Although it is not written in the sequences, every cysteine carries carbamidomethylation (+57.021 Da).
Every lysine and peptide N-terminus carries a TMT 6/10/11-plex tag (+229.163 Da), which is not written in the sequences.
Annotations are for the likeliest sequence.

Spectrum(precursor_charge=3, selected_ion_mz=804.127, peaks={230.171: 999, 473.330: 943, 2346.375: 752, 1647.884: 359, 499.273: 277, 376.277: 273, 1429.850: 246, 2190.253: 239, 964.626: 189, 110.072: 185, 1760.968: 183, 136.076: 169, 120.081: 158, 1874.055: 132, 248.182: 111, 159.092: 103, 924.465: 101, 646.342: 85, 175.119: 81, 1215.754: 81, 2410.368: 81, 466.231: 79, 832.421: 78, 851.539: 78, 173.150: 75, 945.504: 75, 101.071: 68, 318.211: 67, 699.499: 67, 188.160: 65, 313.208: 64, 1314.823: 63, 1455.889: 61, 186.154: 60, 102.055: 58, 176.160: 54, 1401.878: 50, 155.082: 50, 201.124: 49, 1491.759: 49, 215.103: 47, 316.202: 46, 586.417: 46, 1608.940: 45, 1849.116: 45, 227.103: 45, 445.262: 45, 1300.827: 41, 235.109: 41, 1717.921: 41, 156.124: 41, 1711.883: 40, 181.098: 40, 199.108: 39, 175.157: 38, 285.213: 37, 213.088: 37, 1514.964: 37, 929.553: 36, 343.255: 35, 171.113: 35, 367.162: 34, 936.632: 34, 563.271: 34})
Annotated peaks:
* 376.277 = y1 +K
* 473.330 = y2 +P
* 586.417 = y3 +I
* 699.499 = y4 +L
* 1300.827 = y7 +EKD
* 1401.878 = y8 +T
* 1514.964 = y9 +L
* 563.271 = b3 +M[Oxidation]AD
* 1711.883 = b10
* 499.273 = b3-CH4SO
* 646.342 = b4-CH4SO
* 832.421 = b5-CH4SO
* 945.504 = b6-CH4SO
* 1647.884 = b10-CH4SO
* 1760.968 = b11-CH4SO
* 1874.055 = b12-CH4SO
* 2410.368 = precursor
* 102.055 = imm E
* 120.081 = imm F
* 159.092 = imm W
* 230.171 = tag ion
Ranking:
  M[Oxidation]ADFWLTEKDLIPK, probability 99%
Chemical formula: C104[13C]12H183N20[15N]3O29S | Monoisotopic mass: 2409.3586 Da | Matched intensity: 52% | Bonds covered: 8 of 13 | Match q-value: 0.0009 | Protein match: Large ribosomal subunit protein bL17m (MRPL17, Q9NRX2) | Residues: 75-88 | Species: Homo sapiens

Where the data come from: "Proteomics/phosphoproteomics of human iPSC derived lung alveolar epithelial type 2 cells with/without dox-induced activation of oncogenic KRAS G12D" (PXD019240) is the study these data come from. The sample was prepared from Homo sapiens. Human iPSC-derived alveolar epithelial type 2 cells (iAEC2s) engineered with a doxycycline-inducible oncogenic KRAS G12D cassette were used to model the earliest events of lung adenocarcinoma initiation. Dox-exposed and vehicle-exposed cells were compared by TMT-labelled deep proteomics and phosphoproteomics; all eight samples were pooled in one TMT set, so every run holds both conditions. Sample details: strain: iPSC line with NKX2-1 GFP and SFTPC tdTomato reporters; material: iPSC-derived alveolar epithelial type 2 cells; genotype: doxycycline-inducible KRAS G12D in AAVS1; extract: whole proteome; tmt mix: doxycycline vs vehicle. Digested with trypsin. Instrument of acquisition: Q Exactive HF-X. Fragment peaks have been charge-reduced to 1+ wherever their charge could be determined.